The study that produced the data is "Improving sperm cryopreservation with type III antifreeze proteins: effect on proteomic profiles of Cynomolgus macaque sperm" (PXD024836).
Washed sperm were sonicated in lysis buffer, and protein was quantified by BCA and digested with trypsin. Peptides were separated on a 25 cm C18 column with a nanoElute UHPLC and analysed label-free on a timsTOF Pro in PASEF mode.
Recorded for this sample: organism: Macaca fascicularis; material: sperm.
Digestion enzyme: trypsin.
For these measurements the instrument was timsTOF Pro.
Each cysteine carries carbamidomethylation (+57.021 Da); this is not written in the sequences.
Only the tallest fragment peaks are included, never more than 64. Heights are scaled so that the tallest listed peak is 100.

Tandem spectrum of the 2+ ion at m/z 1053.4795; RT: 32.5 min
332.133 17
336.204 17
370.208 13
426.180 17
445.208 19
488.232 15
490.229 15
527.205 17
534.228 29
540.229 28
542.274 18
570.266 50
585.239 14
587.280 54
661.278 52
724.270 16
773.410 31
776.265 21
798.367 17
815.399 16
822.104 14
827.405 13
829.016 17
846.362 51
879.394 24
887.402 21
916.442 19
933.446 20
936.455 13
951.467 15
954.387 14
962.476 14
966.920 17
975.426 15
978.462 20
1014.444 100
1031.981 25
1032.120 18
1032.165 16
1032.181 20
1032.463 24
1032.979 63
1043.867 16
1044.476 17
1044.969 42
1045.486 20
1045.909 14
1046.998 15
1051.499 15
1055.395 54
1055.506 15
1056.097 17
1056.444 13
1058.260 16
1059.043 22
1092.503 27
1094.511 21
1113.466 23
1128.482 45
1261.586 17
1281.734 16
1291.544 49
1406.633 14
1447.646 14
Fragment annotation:
* 488.232 = b_4
* 570.266 = b_5-NH3
* 587.280 = b_5
* 661.278 = y_5
* 798.367 = b_7-NH3
* 815.399 = b_7
* 846.362 = y_7
* 966.920 = y_16-NH3^2+
* 975.426 = y_16^2+
* 978.462 = b_8
* 1014.444 = y_9
* 1044.476 = precursor-H2O^2+
* 1044.969 = precursor-NH3^2+
* 1092.503 = b_9
* 1128.482 = y_10
* 1291.544 = y_11
Call: GVCK[Carbamyl]VDLYNPAGQQDQDR
Est. probability: 0.40
Observed mass: 2104.944 Da